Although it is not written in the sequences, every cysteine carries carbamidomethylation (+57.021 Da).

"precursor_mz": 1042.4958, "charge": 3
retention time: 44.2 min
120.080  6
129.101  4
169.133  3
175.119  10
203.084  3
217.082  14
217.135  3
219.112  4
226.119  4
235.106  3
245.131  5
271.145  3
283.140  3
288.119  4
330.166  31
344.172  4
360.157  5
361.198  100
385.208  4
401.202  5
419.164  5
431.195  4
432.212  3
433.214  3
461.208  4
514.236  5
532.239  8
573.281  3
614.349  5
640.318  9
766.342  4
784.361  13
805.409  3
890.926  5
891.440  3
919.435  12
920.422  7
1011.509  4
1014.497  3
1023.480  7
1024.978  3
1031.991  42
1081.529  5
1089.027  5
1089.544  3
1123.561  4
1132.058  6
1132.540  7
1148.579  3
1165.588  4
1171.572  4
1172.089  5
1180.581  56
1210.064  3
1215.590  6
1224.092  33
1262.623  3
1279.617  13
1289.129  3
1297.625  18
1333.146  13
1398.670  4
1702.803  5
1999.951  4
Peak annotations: 175.119: y1, 361.198: y2, 573.281: y4, 784.361: y6, 1165.588: y9, 1279.617: y10, 640.318: y10²⁺, 890.926: y15²⁺, 919.435: y16²⁺, 1031.991: y18²⁺, 1132.058: y20²⁺, 1180.581: y21²⁺, 1224.092: y22²⁺, 1297.625: y23²⁺, 1333.146: y24²⁺, 1398.670: y25²⁺, 217.082: b2, 330.166: b3, 461.208: b4, 532.239: b5, 766.342: b7, 1171.572: b22²⁺, 344.172: y2-NH3, 1148.579: y9-NH3, 1262.623: y10-NH3, 1023.480: y18-NH3²⁺, 1215.590: y22-NH3²⁺, 1289.129: y23-NH3²⁺, 514.236: b5-H2O, 433.214: a4, 203.084: int(MA), 217.135: int(LM-CO), 219.112: int(AF), 226.119: int(PQ), 235.106: int(FS), 245.131: int(LM), 283.140: int(PQG), 360.157: int(DLM), 385.208: int(SPSL), 431.195: int(DLMA), 120.080: immonium F
ID: TDLMAFSPSLPQGPTSTDNPRQPNPDWR (0.99)
Modified residues: none
Chemical formula: C135H205N39O45S
Error: -0.5 ppm
Backbone bonds with an ion: 16 of 27
Observed mass: 3124.466 Da
Residues whose order the peaks leave open: T1-D2, S9-L10, P11-Q12, P14-D18, P20-Q22, P23-N24, P25-D26

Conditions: Conditions of this sample: run type: standard. Fragmentation mode: HCD. Source: synthetic peptides.